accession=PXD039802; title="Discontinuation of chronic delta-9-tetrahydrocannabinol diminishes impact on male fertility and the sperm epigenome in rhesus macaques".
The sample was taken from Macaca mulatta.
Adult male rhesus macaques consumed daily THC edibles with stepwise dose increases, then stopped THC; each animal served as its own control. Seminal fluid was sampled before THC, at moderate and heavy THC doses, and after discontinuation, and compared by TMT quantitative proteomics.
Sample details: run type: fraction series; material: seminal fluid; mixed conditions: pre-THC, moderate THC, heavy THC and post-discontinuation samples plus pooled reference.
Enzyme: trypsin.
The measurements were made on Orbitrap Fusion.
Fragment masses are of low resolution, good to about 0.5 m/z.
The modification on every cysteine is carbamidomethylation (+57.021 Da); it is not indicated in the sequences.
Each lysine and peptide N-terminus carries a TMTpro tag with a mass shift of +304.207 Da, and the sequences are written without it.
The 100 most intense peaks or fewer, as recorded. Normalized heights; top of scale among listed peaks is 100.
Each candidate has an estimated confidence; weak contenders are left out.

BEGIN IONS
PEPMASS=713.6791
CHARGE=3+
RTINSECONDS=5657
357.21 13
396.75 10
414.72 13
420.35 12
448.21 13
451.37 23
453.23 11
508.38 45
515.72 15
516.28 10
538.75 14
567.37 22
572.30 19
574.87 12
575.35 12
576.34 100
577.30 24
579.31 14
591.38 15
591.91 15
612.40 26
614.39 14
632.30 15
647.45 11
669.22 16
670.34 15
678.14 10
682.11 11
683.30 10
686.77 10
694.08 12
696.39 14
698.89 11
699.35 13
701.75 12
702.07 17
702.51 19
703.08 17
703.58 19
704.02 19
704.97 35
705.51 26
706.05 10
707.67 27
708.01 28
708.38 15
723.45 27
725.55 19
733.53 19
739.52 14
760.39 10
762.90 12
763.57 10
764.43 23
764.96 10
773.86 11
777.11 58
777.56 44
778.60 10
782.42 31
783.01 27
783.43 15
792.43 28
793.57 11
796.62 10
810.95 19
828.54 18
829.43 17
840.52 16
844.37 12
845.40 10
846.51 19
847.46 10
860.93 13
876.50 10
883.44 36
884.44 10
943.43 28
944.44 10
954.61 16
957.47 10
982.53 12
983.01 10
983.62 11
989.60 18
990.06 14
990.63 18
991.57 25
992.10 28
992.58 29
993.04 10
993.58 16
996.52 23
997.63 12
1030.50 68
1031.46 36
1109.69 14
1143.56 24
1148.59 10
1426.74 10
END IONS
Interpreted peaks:
448.21,y3 +SWR
828.54,y7
943.43,y8 +D
1030.50,y9 +S
515.72,y9++
1143.56,y10 +L
572.30,y10++
420.35,b1 +D
723.45,b4 +GVF
883.44,b5 +C
996.52,b6 +L
1109.69,b7 +L
1426.74,b10 +SDD
810.95,b12++ +HG
846.51,b13++ +A
983.01,b15++ +SW
696.39,y6-NH3
704.97,b10-H2O++
576.34,y5 or b3
782.42,y13++ or b11++
884.44,b5 13C
944.44,y8 13C
997.63,b6 13C
1031.46,y9 13C
Putative peptide: DGVFCLLSDDHGASWR, 99%
Molecular formula: C87[13C]7H140N24[15N]2O29S
Monoisotopic mass: 2138.0176 Da
Precursor error: -1.0 ppm
Explained intensity: 32%
Order not shown by the fragments: G2-F4, H11-G12, S14-W15